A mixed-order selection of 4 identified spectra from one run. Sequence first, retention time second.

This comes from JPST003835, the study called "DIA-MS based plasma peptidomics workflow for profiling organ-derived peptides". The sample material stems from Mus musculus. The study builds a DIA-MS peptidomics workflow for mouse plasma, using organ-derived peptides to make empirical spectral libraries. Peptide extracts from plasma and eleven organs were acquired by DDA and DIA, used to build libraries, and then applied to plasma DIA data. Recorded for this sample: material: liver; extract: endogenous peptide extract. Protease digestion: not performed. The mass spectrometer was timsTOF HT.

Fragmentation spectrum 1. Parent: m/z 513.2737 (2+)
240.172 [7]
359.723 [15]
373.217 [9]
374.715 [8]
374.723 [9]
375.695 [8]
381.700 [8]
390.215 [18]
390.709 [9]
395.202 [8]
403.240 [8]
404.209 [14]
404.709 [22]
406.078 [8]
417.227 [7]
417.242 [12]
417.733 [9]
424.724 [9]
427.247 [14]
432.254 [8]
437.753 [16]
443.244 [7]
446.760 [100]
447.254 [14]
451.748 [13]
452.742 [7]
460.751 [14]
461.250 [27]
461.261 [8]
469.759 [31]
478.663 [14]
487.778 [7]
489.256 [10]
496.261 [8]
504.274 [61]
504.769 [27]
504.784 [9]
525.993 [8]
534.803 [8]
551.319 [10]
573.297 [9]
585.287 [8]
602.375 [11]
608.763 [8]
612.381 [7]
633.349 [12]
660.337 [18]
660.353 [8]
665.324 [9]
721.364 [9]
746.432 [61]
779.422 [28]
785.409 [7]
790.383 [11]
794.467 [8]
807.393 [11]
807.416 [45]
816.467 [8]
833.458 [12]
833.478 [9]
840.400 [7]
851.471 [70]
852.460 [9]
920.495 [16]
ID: SSGSRKGFLS (near certain)
Explained peaks:
240.172 [7] "n/a"
359.723 [15] "n/a"
373.217 [9] "n/a"
374.715 [8] "n/a"
374.723 [9] "n/a"
375.695 [8] "n/a"
381.700 [8] "n/a"
390.215 [18] "n/a"
390.709 [9] "n/a"
395.202 [8] "b8-H2O²⁺"
403.240 [8] "n/a"
404.209 [14] "b8²⁺"
404.709 [22] "n/a"
406.078 [8] "n/a"
417.227 [7] "n/a"
417.242 [12] "y8-H2O²⁺"
417.733 [9] "y8-NH3²⁺"
424.724 [9] "n/a"
427.247 [14] "n/a"
432.254 [8] "n/a"
437.753 [16] "n/a"
443.244 [7] "n/a"
446.760 [100] "n/a"
447.254 [14] "n/a"
451.748 [13] "b9-H2O²⁺"
452.742 [7] "n/a"
460.751 [14] "b9²⁺"
461.250 [27] "y9-NH3²⁺"
461.261 [8] "n/a"
469.759 [31] "y9²⁺"
478.663 [14] "n/a"
487.778 [7] "n/a"
489.256 [10] "n/a"
496.261 [8] "n/a"
504.274 [61] "p-H2O²⁺"
504.769 [27] "p-NH3²⁺"
504.784 [9] "n/a"
525.993 [8] "n/a"
534.803 [8] "n/a"
551.319 [10] "y5"
573.297 [9] "n/a"
585.287 [8] "n/a"
602.375 [11] "n/a"
608.763 [8] "n/a"
612.381 [7] "n/a"
633.349 [12] "n/a"
660.337 [18] "b7"
660.353 [8] "n/a"
665.324 [9] "n/a"
721.364 [9] "n/a"
746.432 [61] "n/a"
779.422 [28] "a8"
785.409 [7] "n/a"
790.383 [11] "b8-NH3"
794.467 [8] "y7"
807.393 [11] "n/a"
807.416 [45] "b8"
816.467 [8] "n/a"
833.458 [12] "y8-H2O"
833.478 [9] "n/a"
840.400 [7] "n/a"
851.471 [70] "y8"
852.460 [9] "n/a"
920.495 [16] "b9"
RT: 9.2 min

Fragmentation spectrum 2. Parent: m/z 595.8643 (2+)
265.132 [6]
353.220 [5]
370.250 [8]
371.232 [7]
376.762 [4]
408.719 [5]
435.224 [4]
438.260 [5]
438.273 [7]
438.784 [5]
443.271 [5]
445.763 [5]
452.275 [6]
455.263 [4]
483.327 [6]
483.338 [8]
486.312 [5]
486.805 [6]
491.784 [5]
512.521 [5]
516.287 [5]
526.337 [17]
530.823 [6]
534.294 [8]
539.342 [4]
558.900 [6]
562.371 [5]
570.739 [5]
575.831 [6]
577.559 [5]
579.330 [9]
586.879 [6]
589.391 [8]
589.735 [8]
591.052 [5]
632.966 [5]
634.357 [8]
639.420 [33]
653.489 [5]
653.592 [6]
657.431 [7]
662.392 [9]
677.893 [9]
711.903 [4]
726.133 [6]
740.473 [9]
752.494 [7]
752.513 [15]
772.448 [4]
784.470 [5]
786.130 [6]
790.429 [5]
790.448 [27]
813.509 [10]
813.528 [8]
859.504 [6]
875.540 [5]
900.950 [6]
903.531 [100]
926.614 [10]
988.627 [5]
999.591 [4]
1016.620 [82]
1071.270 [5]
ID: YTLGVKQLIVG (near certain)
Explained peaks:
265.132 [6] "n/a"
353.220 [5] "n/a"
370.250 [8] "int KQL"
371.232 [7] "int TLGV"
376.762 [4] "n/a"
408.719 [5] "n/a"
435.224 [4] "b4"
438.260 [5] "n/a"
438.273 [7] "n/a"
438.784 [5] "n/a"
443.271 [5] "b8-H2O²⁺"
445.763 [5] "n/a"
452.275 [6] "b8²⁺"
455.263 [4] "n/a"
483.327 [6] "n/a"
483.338 [8] "n/a"
486.312 [5] "n/a"
486.805 [6] "n/a"
491.784 [5] "n/a"
512.521 [5] "n/a"
516.287 [5] "b5-H2O"
526.337 [17] "n/a"
530.823 [6] "n/a"
534.294 [8] "b5"
539.342 [4] "n/a"
558.900 [6] "n/a"
562.371 [5] "n/a"
570.739 [5] "n/a"
575.831 [6] "n/a"
577.559 [5] "n/a"
579.330 [9] "n/a"
586.879 [6] "n/a"
589.391 [8] "n/a"
589.735 [8] "n/a"
591.052 [5] "n/a"
632.966 [5] "n/a"
634.357 [8] "n/a"
639.420 [33] "n/a"
653.489 [5] "n/a"
653.592 [6] "n/a"
657.431 [7] "y6"
662.392 [9] "b6"
677.893 [9] "n/a"
711.903 [4] "n/a"
726.133 [6] "n/a"
740.473 [9] "n/a"
752.494 [7] "n/a"
752.513 [15] "n/a"
772.448 [4] "b7-H2O"
784.470 [5] "n/a"
786.130 [6] "n/a"
790.429 [5] "n/a"
790.448 [27] "b7"
813.509 [10] "n/a"
813.528 [8] "y8"
859.504 [6] "n/a"
875.540 [5] "a8"
900.950 [6] "n/a"
903.531 [100] "b8"
926.614 [10] "y9"
988.627 [5] "a9"
999.591 [4] "b9-NH3"
1016.620 [82] "b9"
1071.270 [5] "n/a"
RT: 35.3 min

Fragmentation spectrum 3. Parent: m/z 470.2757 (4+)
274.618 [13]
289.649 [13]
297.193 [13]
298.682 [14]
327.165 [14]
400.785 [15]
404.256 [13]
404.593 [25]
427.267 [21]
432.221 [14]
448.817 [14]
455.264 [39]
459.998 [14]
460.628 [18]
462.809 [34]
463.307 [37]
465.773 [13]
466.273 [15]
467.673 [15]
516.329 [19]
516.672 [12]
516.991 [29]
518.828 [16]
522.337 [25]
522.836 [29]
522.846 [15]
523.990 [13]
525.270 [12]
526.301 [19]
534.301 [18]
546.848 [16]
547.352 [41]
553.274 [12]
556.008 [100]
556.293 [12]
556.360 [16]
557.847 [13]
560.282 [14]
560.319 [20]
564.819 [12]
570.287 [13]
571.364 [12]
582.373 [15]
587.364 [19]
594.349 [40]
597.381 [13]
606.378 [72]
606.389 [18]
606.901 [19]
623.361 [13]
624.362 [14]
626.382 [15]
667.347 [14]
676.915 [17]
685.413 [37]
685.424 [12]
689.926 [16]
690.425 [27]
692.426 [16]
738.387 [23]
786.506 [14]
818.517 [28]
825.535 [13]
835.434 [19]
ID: PDPAKSAPAPKKGSKKAVT (near certain)
Explained peaks:
274.618 [13] "n/a"
289.649 [13] "b6-H2O²⁺"
297.193 [13] "int PAK"
298.682 [14] "n/a"
327.165 [14] "n/a"
400.785 [15] "n/a"
404.256 [13] "n/a"
404.593 [25] "y12³⁺"
427.267 [21] "n/a"
432.221 [14] "n/a"
448.817 [14] "n/a"
455.264 [39] "int PAKSA"
459.998 [14] "n/a"
460.628 [18] "n/a"
462.809 [34] "n/a"
463.307 [37] "n/a"
465.773 [13] "p-H2O⁴⁺"
466.273 [15] "n/a"
467.673 [15] "n/a"
516.329 [19] "n/a"
516.672 [12] "n/a"
516.991 [29] "n/a"
518.828 [16] "n/a"
522.337 [25] "y10²⁺"
522.836 [29] "y10²⁺+i"
522.846 [15] "n/a"
523.990 [13] "n/a"
525.270 [12] "n/a"
526.301 [19] "n/a"
534.301 [18] "n/a"
546.848 [16] "n/a"
547.352 [41] "n/a"
553.274 [12] "n/a"
556.008 [100] "y17³⁺"
556.293 [12] "n/a"
556.360 [16] "n/a"
557.847 [13] "y11²⁺"
560.282 [14] "n/a"
560.319 [20] "n/a"
564.819 [12] "n/a"
570.287 [13] "n/a"
571.364 [12] "n/a"
582.373 [15] "n/a"
587.364 [19] "n/a"
594.349 [40] "y18³⁺"
597.381 [13] "y12-H2O²⁺"
606.378 [72] "y12²⁺"
606.389 [18] "n/a"
606.901 [19] "n/a"
623.361 [13] "b13²⁺"
624.362 [14] "n/a"
626.382 [15] "n/a"
667.347 [14] "b7"
676.915 [17] "y14-NH3²⁺"
685.413 [37] "y14²⁺"
685.424 [12] "n/a"
689.926 [16] "n/a"
690.425 [27] "y7"
692.426 [16] "n/a"
738.387 [23] "n/a"
786.506 [14] "n/a"
818.517 [28] "y8"
825.535 [13] "n/a"
835.434 [19] "b9"
RT: 5.4 min

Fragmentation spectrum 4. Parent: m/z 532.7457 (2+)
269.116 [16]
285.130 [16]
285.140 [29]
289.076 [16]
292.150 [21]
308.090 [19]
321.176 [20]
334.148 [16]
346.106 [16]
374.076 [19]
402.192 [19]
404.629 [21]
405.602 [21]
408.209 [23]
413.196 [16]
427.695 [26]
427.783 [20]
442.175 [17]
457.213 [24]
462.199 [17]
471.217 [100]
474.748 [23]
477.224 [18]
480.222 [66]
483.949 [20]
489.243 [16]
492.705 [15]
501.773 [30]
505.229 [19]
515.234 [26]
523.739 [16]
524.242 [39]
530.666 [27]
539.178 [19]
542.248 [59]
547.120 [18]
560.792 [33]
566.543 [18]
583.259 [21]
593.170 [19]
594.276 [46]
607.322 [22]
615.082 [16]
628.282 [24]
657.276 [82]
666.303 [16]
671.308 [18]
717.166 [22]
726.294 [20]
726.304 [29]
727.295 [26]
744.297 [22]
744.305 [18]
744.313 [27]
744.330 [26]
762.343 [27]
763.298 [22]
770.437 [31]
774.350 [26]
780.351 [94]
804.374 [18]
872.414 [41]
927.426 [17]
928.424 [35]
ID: HFWADSKSS (near certain)
Explained peaks:
269.116 [16] "n/a"
285.130 [16] "b2"
285.140 [29] "n/a"
289.076 [16] "n/a"
292.150 [21] "n/a"
308.090 [19] "n/a"
321.176 [20] "y3"
334.148 [16] "n/a"
346.106 [16] "n/a"
374.076 [19] "n/a"
402.192 [19] "n/a"
404.629 [21] "n/a"
405.602 [21] "n/a"
408.209 [23] "y4"
413.196 [16] "n/a"
427.695 [26] "b7-H2O²⁺"
427.783 [20] "n/a"
442.175 [17] "n/a"
457.213 [24] "n/a"
462.199 [17] "n/a"
471.217 [100] "b3"
474.748 [23] "n/a"
477.224 [18] "n/a"
480.222 [66] "b8²⁺"
483.949 [20] "n/a"
489.243 [16] "n/a"
492.705 [15] "n/a"
501.773 [30] "n/a"
505.229 [19] "y5-H2O"
515.234 [26] "n/a"
523.739 [16] "p-H2O²⁺"
524.242 [39] "b4-H2O"
530.666 [27] "n/a"
539.178 [19] "n/a"
542.248 [59] "b4"
547.120 [18] "n/a"
560.792 [33] "n/a"
566.543 [18] "n/a"
583.259 [21] "n/a"
593.170 [19] "n/a"
594.276 [46] "y6"
607.322 [22] "n/a"
615.082 [16] "n/a"
628.282 [24] "n/a"
657.276 [82] "b5"
666.303 [16] "n/a"
671.308 [18] "n/a"
717.166 [22] "n/a"
726.294 [20] "n/a"
726.304 [29] "b6-H2O"
727.295 [26] "n/a"
744.297 [22] "n/a"
744.305 [18] "n/a"
744.313 [27] "b6"
744.330 [26] "n/a"
762.343 [27] "y7-H2O"
763.298 [22] "n/a"
770.437 [31] "n/a"
774.350 [26] "n/a"
780.351 [94] "y7"
804.374 [18] "n/a"
872.414 [41] "b7"
927.426 [17] "y8"
928.424 [35] "n/a"
RT: 10.3 min